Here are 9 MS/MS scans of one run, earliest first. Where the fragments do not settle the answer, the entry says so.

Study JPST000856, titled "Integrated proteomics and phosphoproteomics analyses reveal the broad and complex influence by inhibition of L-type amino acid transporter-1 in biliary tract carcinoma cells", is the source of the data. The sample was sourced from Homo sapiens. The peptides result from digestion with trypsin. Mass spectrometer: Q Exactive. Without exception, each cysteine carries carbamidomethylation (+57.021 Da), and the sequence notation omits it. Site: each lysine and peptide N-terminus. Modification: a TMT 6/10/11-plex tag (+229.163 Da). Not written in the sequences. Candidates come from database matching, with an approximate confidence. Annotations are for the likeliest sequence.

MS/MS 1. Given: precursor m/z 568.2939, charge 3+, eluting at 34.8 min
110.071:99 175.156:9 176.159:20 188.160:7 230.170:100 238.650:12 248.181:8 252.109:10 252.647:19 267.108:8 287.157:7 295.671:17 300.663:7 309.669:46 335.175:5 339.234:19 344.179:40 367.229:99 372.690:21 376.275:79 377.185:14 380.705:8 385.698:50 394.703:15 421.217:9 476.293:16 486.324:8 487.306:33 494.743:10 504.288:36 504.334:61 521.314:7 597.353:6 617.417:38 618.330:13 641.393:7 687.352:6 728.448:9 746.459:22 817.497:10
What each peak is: intact tag = 230.170 | b1 = 367.229 | Imm-H = 110.071 | y1 = 376.275 | y2 = 504.334 | b3++ = 309.669 | b4-H3PO4++ = 344.179 | y3 = 617.417 | b2 = 504.288 | y2-NH3 = 487.306 | y4 = 746.459 | a1 = 339.234 | b2++ = 252.647 | a2 = 476.293 | b5-H3PO4++ = 394.703 | b3 = 618.330 | int. HN = 252.109 | b7-H3PO4++ = 494.743 | y5 = 817.497 | y4-H2O = 728.448 | y2-H2O = 486.324 | b3-H2O++ = 300.663 | b4-H3PO4 = 687.352
Possible identities:
1. HHNS(+79.97)TAELQK (95%)

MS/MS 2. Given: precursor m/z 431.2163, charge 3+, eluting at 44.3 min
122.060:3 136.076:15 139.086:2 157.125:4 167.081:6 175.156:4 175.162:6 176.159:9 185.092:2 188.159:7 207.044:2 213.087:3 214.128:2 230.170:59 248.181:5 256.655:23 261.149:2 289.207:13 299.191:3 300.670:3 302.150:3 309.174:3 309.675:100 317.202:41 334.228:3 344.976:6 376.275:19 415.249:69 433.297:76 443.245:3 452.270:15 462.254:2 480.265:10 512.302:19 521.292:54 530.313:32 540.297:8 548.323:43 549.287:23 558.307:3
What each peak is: y2 = 433.297 | intact tag = 230.170 | y3 = 548.323 | b1 = 317.202 | y3-H2O = 530.313 | b3-H3PO4 = 549.287 | y1 = 376.275 | Imm-Y = 136.076 | a2 = 452.270 | a1 = 289.207 | b2 = 480.265 | int. PD = 213.087 | b2-H2O = 462.254 | int. PD-CO = 185.092
Possible identities:
1. SYS(+79.97)PDGK (99%)

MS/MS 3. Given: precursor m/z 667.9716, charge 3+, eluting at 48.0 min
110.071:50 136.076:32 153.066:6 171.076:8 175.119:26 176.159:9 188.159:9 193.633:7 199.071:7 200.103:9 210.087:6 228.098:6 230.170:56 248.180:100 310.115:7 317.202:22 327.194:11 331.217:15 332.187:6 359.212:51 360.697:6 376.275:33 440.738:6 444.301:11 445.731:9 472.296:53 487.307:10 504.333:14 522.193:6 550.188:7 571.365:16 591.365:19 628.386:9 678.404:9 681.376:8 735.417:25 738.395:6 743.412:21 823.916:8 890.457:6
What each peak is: intact tag = 230.170 | y1 = 376.275 | Imm-Y = 136.076 | y5 = 735.417 | b1 = 317.202 | y3 = 591.365 | y2 = 504.333 | y2-NH3 = 487.307 | b5-H3PO4 = 681.376 | y6-H2O++ = 440.738 | b6-H3PO4 = 738.395
Possible identities:
1. SPPS(+79.97)TGS(+79.97)TYGSSQK (20%)
2. SPPS(+79.97)TGST(+79.97)YGSSQK (20%)
3. SPPST(+79.97)GST(+79.97)YGSSQK (15%)
4. SPPST(+79.97)GS(+79.97)TYGSSQK (15%)
Same sequence; the site is what is uncertain.

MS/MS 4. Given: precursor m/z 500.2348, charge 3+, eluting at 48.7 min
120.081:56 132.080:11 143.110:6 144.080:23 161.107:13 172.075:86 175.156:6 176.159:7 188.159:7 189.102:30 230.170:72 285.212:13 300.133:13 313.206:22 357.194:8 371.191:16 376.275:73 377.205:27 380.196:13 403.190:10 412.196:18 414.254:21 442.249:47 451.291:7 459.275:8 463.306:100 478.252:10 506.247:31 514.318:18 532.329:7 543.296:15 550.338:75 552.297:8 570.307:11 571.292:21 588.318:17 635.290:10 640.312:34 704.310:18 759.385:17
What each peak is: y2 = 463.306 | y3 = 550.338 | y1 = 376.275 | intact tag = 230.170 | Imm-F = 120.081 | b2-CH4SO = 442.249 | b2 = 506.247 | b1 = 377.205 | b3-CH4SO = 571.292 | b4-H3PO4 = 704.310 | a2 = 478.252 | b3 = 635.290 | y3-H2O = 532.329
Possible identities:
1. M(+15.99)EES(+79.97)FSSK (98%)

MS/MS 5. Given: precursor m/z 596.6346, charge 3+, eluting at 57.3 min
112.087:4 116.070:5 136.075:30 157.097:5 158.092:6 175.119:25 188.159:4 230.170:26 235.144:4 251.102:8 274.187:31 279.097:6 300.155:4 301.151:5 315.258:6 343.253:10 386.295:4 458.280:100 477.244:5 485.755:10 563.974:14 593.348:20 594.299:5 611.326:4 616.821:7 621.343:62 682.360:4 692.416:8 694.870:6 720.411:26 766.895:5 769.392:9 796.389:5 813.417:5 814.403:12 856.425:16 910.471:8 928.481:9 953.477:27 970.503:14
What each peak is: b2 = 458.280 | b3 = 621.343 | y2 = 274.187 | Imm-Y = 136.075 | intact tag = 230.170 | b4 = 720.411 | y1 = 175.119 | a3 = 593.348 | precursor-H3PO4+++ = 563.974 | y9-H3PO4 = 970.503 | b1 = 343.253 | y9-H3PO4++ = 485.755 | int. DY-CO = 251.102 | a4 = 692.416 | y11-H3PO4++ = 616.821 | int. DY = 279.097 | a1 = 315.258 | y1-NH3 = 158.092 | Imm-R-NH3 = 112.087
Possible identities:
1. LDYVPSSAS(+79.97)REVR (35%)
2. LDYVPS(+79.97)SASREVR (35%)
3. LDYVPSS(+79.97)ASREVR (25%)
Same sequence; the site is what is uncertain.

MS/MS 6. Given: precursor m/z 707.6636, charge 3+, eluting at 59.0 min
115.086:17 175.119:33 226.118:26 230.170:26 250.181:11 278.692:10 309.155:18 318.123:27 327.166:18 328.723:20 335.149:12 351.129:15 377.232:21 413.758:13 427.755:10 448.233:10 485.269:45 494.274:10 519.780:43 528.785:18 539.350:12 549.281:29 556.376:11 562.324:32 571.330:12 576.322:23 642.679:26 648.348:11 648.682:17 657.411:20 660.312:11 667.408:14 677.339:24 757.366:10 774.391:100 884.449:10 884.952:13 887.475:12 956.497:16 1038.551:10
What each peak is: y6 = 774.391 | b7-H3PO4++ = 485.269 | y1 = 175.119 | y4 = 549.281 | y2-NH3 = 318.123 | int. PQ = 226.118 | intact tag = 230.170 | y5 = 677.339 | b5-H3PO4++ = 377.232 | int. PQT = 327.166 | int. PQT-H2O = 309.155 | y8-H3PO4 = 956.497 | b4-NH3 = 667.408 | b3-NH3 = 539.350 | y7 = 887.475 | y2 = 335.149 | b2++ = 250.181 | b3 = 556.376 | y5-NH3 = 660.312 | b3++ = 278.692 | b6-H3PO4++ = 427.755 | y6-NH3 = 757.366 | y3 = 448.233
Possible identities:
1. LRGQS(+79.97)TDS(+79.97)LPQTICR (90%)
2. LRGQST(+79.97)DS(+79.97)LPQTICR (5%)
Same sequence; the site is what is uncertain.

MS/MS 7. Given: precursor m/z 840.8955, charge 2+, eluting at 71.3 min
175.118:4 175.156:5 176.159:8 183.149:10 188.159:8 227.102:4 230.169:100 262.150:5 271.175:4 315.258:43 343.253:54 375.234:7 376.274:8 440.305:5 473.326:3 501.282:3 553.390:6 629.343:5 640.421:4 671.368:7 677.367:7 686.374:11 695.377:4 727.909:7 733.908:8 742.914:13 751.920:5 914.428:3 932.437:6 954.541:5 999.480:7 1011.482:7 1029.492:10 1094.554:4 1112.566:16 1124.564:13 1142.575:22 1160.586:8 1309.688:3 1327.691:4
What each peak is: intact tag = 230.169 | b1 = 343.253 | a1 = 315.258 | y3 = 375.234 | b3 = 553.390 | b8-H3PO4 = 954.541 | b2 = 440.305 | b4 = 640.421 | y2-NH3 = 271.175
Possible identities:
1. LPISS(+79.97)GSTSS(+79.97)SRI (25%)
2. LPISSGS(+79.97)TSS(+79.97)SRI (15%)
3. LPISSGST(+79.97)SS(+79.97)SRI (15%)
4. LPISS(+79.97)GSTS(+79.97)SSRI (10%)
Same sequence; the site is what is uncertain.

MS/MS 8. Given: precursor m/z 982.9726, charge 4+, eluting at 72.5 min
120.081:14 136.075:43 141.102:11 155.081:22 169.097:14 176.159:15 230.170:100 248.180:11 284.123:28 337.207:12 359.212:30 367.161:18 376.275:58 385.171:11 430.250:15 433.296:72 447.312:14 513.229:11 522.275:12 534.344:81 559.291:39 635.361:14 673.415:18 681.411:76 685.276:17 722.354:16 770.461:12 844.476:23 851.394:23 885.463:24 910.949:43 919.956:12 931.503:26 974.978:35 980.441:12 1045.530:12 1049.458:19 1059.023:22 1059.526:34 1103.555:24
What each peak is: intact tag = 230.170 | y3 = 534.344 | y4 = 681.411 | y2 = 433.296 | y1 = 376.275 | b12-H3PO4++ = 910.949 | Imm-Y = 136.075 | b3 = 559.291 | b13-H3PO4++ = 974.978 | b15-H3PO4++ M+1 = 1059.526 | b1 = 359.212 | int. PGE = 284.123 | y6 = 931.503 | y8 = 1103.555 | b5 = 851.394 | y5 = 844.476 | int. PG = 155.081 | b15-H3PO4++ = 1059.023 | b7-H3PO4 = 1049.458 | b4 = 722.354 | b2 = 430.250 | Imm-F = 120.081 | int. PA = 169.097 | b6 = 980.441 | int. PGETQ = 513.229 | int. PA-CO = 141.102 | int. PGET = 385.171
Possible identities:
1. EAEYEES(+79.97)VAKEDQPAVPGETQGDSYFTGK (98%)

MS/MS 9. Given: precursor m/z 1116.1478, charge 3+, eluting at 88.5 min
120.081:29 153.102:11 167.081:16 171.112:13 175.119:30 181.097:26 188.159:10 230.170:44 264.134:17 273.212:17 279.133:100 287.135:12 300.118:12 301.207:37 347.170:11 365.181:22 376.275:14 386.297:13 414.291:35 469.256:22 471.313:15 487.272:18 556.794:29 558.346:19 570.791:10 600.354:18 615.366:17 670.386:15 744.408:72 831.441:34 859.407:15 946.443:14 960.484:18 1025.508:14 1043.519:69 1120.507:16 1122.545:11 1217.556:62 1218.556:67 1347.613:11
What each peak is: b6 = 744.408 | b9-H3PO4 = 1043.519 | y11 M+1 = 1218.556 | y11 = 1217.556 | intact tag = 230.170 | b1 = 301.207 | b2 = 414.291 | b7 = 831.441 | y1 = 175.119 | Imm-F = 120.081 | y3 = 469.256 | b4 = 558.346 | b8 = 960.484 | b5 = 615.366 | a1 = 273.212 | y10 = 1120.507 | y7 = 859.407 | b3 = 471.313 | y8 = 946.443 | a2 = 386.297 | int. IG = 171.112
Possible identities:
1. AIGSGESET(+79.97)PPST(+79.97)PTAQEPSSSGGFEFFR (55%)
2. AIGSGESET(+79.97)PPSTPT(+79.97)AQEPSSSGGFEFFR (20%)
3. AIGSGESET(+79.97)PPS(+79.97)TPTAQEPSSSGGFEFFR (20%)
Same sequence; the site is what is uncertain.